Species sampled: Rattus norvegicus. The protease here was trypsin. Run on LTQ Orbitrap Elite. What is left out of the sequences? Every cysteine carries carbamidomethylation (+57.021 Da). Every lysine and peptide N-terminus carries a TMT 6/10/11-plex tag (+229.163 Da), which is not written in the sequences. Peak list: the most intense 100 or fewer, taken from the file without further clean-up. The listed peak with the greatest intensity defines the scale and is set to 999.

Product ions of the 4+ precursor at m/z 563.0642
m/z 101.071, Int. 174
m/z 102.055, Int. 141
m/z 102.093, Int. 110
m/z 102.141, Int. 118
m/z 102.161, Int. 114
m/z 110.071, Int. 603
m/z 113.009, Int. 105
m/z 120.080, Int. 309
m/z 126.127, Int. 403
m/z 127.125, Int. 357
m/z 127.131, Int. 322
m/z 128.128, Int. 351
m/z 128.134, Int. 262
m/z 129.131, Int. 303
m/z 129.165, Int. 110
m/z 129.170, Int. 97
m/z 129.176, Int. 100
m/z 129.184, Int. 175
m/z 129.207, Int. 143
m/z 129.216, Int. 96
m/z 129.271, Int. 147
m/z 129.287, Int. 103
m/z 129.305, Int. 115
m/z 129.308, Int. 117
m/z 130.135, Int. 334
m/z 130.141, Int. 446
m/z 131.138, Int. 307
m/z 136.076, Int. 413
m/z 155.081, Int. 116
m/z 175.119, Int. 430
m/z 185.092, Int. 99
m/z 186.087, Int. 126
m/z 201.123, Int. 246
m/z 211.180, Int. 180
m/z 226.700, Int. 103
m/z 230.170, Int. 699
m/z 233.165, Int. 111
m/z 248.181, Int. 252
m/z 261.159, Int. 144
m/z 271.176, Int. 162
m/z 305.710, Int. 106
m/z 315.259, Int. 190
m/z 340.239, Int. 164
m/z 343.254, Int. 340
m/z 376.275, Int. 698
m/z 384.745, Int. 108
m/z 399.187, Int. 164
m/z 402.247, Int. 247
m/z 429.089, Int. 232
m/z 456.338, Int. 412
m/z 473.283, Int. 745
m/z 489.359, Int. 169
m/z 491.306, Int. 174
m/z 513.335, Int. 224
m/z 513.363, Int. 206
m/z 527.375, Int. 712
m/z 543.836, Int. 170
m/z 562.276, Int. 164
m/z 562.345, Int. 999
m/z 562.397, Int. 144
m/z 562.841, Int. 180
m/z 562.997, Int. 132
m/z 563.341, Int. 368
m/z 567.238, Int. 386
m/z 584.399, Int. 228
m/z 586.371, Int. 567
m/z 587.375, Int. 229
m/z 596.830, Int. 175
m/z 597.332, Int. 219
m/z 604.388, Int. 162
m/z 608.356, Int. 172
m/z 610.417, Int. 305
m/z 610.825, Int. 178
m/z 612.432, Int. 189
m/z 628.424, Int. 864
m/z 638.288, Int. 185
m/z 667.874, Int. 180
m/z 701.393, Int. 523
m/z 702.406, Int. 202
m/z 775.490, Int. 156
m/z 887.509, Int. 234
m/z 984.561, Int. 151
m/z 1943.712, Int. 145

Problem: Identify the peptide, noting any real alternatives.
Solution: ILATPPQEDAPSVDIANIR
How sure: 0.99
Other contenders: n/a

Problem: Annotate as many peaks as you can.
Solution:
ion	m/z
Imm-Q	101.071
Imm-E	102.055
reporter	126.127
reporter	127.125
reporter	127.131
reporter	128.128
reporter	128.134
reporter	129.131
reporter	130.135
reporter	130.141
reporter	131.138
y1+	175.119
tag ion	230.170
y2-NH3+	271.176
a1+	315.259
b1+	343.254
int. PSVD	399.187
y3+	402.247
b2+	456.338
y4+	473.283
b3+	527.375
int. PPQED	567.238
y5+	586.371
y5+ 13C	587.375
b4-H2O+	610.417
b4+	628.424
y6+	701.393

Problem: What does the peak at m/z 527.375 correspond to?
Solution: Peak at m/z 527.375, assigned b3+: the first 3 residues (ILA), charge 1+.

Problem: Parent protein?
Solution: Transketolase (Tkt, P50137), residues 284 to 302.